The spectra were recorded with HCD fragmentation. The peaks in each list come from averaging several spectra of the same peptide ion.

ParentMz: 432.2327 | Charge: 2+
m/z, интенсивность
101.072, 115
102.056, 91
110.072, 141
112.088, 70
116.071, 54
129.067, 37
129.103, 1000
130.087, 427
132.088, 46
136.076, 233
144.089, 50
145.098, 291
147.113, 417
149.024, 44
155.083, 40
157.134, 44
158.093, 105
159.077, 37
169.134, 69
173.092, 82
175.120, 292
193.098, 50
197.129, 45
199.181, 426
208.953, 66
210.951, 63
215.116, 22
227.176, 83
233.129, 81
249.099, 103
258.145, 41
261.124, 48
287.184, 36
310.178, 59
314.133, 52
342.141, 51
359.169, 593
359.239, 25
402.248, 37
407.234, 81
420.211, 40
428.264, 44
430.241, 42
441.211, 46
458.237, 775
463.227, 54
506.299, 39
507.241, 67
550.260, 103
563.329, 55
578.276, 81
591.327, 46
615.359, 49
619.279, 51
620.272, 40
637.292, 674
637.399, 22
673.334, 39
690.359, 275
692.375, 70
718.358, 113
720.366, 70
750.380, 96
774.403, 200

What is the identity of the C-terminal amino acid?
Arginine [R].

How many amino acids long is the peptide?
It contains 8 residues.

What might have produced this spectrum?
LLSSSNSR - 99%

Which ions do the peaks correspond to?
112.088 (imm R-NH3) | 158.093 (y1-NH3) | 175.120 (y1) | 199.181 (a2) | 227.176 (b2) | 359.169 (y3-NH3) | 463.227 (y4) | 550.260 (y5) | 619.279 (y6-H2O) | 620.272 (y6-NH3) | 637.292 (y6) | 750.380 (y7)

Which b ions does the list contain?
b2.

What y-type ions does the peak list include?
y1, y4, y5, y6 and y7.

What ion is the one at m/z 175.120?
The peak at m/z 175.120 is y1: the last residue (R), charge 1+.

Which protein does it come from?
Periplasmic protein CpxP (cpxP, P0AE85), residues 157 to 164.